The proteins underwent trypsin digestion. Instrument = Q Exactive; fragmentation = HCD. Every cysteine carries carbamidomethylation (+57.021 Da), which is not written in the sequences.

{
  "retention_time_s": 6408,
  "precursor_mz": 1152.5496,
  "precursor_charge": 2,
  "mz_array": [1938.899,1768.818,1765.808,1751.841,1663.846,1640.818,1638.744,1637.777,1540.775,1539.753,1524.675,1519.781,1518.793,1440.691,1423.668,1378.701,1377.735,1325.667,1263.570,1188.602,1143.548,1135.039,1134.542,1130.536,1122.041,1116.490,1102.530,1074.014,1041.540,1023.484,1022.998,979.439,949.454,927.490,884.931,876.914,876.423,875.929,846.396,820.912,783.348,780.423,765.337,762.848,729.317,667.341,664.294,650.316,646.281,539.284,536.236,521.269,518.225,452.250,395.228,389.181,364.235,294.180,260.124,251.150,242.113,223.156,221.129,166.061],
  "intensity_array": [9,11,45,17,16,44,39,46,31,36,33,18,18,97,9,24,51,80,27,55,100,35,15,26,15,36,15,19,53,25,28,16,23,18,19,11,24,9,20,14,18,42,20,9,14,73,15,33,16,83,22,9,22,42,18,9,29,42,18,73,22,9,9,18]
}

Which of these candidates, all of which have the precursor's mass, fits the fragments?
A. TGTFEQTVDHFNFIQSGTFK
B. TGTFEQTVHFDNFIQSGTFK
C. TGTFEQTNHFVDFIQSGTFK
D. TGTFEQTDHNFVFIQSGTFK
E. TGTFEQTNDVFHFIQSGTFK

Candidate A, TGTFEQTVDHFNFIQSGTFK. Matched fragment ions of the b and y series: 28 for A, 24 for B, 21 for C, 21 for D and 21 for E.

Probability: 99%
Assignments:
ion	m/z
y2	294.180
y3	395.228
y4	452.250
y5	539.284
y6	667.341
y7	780.423
y8	927.490
y9	1041.540
y10	1188.602
y11	1325.667
y12	1440.691
y13	1539.753
y14	1640.818
y14++	820.912
y15++	884.931
y16++	949.454
y17++	1022.998
b3	260.124
b5	536.236
b6	664.294
b7	765.337
b9	979.439
b10	1116.490
b11	1263.570
b13	1524.675
b13++	762.848
b14	1637.777
b15	1765.808
y5-H2O	521.269
y6-NH3	650.316
y12-NH3	1423.668
y15-NH3	1751.841
y15-H2O++	875.929
y15-NH3++	876.423
b3-H2O	242.113
b4-H2O	389.181
b5-H2O	518.225
b6-H2O	646.281
b8-H2O	846.396
prec-H2O++	1143.548